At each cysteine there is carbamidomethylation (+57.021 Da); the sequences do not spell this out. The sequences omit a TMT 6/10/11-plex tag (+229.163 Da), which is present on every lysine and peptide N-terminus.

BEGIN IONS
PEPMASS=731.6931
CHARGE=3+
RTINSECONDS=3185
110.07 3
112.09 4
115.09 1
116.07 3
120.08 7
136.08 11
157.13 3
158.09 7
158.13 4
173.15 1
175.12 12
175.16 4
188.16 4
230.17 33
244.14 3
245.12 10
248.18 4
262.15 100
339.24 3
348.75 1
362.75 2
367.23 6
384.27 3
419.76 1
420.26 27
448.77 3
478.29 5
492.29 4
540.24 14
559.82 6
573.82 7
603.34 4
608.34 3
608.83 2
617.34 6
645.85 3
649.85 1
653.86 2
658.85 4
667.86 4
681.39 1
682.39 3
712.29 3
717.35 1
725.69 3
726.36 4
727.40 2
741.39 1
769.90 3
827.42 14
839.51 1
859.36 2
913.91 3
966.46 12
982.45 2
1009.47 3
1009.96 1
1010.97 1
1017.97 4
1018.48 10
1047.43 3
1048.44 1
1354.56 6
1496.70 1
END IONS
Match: HKDGSYSTFGDYDSR (0.99)
Modifications: only the fixed ones
Precursor mass error: +1.6 ppm
Matched intensity: 78%
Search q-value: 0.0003
Protein: Pregnancy zone protein-like (PZP, A0ABI7YCX2)
Identified fragments:
110.07 → imm. H
112.09 → imm. R-NH3
120.08 → imm. F
136.08 → imm. Y
158.09 → y1-NH3
175.12 → y1
230.17 → intact tag
244.14 → y2-H2O
245.12 → y2-NH3
262.15 → y2
339.24 → a1
362.75 → b2++
367.23 → b1
420.26 → b3++
448.77 → b4++
492.29 → b5++
540.24 → y4
573.82 → b6++
608.34 → b7-H2O++
617.34 → b7++
658.85 → b8-H2O++
667.86 → b8++
712.29 → y6
725.69 → p-H2O+++
741.39 → b9++
769.90 → b10++
827.42 → b11++
839.51 → b3
859.36 → y7
913.91 → y14++
966.46 → b13++
1047.43 → y9
1354.56 → y12

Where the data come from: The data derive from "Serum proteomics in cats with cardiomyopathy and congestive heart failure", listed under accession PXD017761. The sample material stems from Felis catus. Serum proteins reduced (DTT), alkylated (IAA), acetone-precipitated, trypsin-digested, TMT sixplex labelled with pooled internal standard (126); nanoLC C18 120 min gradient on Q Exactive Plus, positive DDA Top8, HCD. Experimental condition: material: serum. The peptides result from digestion with trypsin.